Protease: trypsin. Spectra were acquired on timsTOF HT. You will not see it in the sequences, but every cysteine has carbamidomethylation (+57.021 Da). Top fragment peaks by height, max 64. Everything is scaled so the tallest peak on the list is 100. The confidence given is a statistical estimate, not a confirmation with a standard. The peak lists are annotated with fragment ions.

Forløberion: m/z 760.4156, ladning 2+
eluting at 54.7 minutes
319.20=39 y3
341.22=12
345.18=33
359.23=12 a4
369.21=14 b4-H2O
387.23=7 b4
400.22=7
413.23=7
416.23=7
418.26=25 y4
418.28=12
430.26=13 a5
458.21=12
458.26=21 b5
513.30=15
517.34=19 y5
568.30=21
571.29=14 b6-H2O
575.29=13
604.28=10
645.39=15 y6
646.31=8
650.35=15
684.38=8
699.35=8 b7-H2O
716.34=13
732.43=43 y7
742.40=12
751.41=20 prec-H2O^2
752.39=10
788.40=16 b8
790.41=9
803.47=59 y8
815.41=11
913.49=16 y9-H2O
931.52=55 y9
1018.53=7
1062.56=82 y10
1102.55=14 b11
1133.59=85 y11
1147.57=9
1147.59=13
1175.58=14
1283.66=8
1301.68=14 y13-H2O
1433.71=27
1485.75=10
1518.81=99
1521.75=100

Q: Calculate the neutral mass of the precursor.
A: The value is 1518.817 Da, the product of (m/z − 1.00728) and 2.

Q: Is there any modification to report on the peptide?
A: Nope.

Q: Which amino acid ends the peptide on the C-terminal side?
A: Lysine, written K.

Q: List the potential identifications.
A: LSSVAMQASQVVATK
Match confidence: high, 99%

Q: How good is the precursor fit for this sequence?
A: With a calculated m/z of 760.4111, the error comes to +6.0 ppm.